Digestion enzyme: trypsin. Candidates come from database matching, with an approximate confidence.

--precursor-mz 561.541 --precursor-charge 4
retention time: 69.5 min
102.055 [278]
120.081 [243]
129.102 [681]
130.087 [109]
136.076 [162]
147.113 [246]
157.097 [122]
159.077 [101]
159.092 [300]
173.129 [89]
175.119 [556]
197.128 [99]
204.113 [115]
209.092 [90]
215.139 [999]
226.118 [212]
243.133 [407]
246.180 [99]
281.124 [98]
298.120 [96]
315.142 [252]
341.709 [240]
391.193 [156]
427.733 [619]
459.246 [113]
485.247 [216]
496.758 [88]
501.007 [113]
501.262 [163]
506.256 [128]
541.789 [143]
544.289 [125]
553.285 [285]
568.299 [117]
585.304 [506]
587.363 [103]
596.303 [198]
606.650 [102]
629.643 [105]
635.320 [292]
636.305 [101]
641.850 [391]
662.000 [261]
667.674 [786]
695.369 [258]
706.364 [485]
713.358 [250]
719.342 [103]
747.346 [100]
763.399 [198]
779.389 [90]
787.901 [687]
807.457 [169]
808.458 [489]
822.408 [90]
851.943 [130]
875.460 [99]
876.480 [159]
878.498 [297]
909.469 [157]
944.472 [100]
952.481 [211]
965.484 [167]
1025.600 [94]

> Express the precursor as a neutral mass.
It is 2242.135 Da, since (m/z − 1.00728) × 4 gives that value.

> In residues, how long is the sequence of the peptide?
19 amino acid residues.

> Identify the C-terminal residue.
That is arginine (R).

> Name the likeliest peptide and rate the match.
LEPSNKYEISIDGDRHTLR 99%

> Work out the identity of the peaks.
{"102.055": "imm E", "136.076": "imm Y", "175.119": "y1", "215.139": "a2", "243.133": "b2", "341.709": "y5(2+)", "427.733": "y7(2+)", "485.247": "y8(2+)", "501.007": "y17(4+)", "501.262": "y17(4+) iso1", "541.789": "y9(2+)", "568.299": "y14(3+)", "585.304": "y10(2+)", "635.320": "y16(3+)", "641.850": "y11(2+)", "667.674": "y17(3+)", "706.364": "y12(2+)", "779.389": "y13-NH3(2+)", "787.901": "y13(2+)", "851.943": "y14(2+)", "952.481": "y16(2+)"}